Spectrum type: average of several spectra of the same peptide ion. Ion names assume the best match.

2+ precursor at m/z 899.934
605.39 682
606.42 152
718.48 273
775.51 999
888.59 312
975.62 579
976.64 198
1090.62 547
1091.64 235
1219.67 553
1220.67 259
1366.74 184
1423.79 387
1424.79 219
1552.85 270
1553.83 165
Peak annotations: 605.39 y6 | 718.48 y7 +L | 775.51 y8 +G | 888.59 y9 +L | 975.62 y10 +S | 1090.62 y11 +D | 1219.67 y12 +E | 1366.74 y13 +F | 1423.79 y14 +G | 1552.85 y15 +E | 606.42 y6 M+1 | 976.64 y10 M+1 | 1091.64 y11 M+1 | 1220.67 y12 M+1 | 1424.79 y14 M+1 | 1553.83 y15 M+1
Candidate: FVEGFEDSLGLGQGSTR
P(correct): 99%
Mods: none | Calculated monoisotopic mass: 1797.8533 Da

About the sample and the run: The sample comes from Zea mays. Fragmentation: HCD. Fragment masses are of low resolution, good to about 0.5 m/z.